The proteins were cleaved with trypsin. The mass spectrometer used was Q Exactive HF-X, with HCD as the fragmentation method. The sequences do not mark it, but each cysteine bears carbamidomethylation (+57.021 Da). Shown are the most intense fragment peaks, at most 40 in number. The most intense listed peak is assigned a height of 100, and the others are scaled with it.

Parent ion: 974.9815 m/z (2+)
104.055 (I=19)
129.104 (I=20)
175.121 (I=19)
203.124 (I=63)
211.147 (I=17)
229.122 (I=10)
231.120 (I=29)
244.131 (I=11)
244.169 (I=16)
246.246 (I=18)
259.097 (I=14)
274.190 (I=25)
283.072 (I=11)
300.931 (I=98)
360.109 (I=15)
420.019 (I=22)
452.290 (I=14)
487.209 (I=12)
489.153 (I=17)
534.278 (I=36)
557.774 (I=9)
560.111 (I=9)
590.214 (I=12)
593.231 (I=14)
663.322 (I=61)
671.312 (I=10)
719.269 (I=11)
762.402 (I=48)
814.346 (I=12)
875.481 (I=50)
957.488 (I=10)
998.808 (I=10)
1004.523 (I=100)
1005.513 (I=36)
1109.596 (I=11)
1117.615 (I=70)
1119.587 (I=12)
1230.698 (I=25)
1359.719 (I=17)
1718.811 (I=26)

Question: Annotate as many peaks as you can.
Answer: imm(M) = 104.06, y1 = 175.12, a2 = 203.12, internal-VE = 229.12, b2 = 231.12, internal-EE = 259.10, y2 = 274.19, internal-DDE = 360.11, internal-DEEL = 487.21, internal-DDEE = 489.15, y4 = 534.28, b5 = 590.21, y5 = 663.32, b6 = 719.27, y6 = 762.40, b7-H2O = 814.35, y7 = 875.48, y8 = 1004.52, y9 = 1117.62, y10 = 1230.70, y11 = 1359.72, y14 = 1718.81

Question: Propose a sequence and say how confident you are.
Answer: MVDDEELLELVEMEVR
Confidence: confident, 99%
Other candidates: nothing close

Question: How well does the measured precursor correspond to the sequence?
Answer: Error +16.2 ppm vs. calculated m/z 974.9657.